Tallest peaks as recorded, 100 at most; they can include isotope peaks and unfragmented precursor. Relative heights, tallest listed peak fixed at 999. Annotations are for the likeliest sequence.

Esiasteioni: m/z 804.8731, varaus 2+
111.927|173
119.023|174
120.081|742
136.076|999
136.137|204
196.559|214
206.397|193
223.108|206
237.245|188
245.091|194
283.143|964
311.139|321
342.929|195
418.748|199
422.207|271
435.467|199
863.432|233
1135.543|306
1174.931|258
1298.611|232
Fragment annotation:
mz,ion
422.207,y4
863.432,y8
1135.543,y11
1298.611,y12
311.139,b2
283.143,a2
120.081,Imm-F
136.076,Imm-Y
First choice: YFYSNADQVVSGMK (highly likely, 90%)
PTMs: none
Molecular formula: C72H105N17O23S
Backbone bonds with an ion: 4 of 13
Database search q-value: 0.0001
Protein match: Thioredoxin domain-containing protein 12 (TXNDC12, A0A671VBB7)
Residues: 148-161
Measured neutral mass: 1607.732 Da
Order not fixed by the main ion series: Y1-F2, S4-A6, D7-V10, S11-K14

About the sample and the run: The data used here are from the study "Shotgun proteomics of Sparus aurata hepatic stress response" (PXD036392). Organism of origin: Sparus aurata. Sample details: material: liver; trial: net handling; time: 45 days. The proteins had been digested by trypsin. Instrument of acquisition: Q Exactive.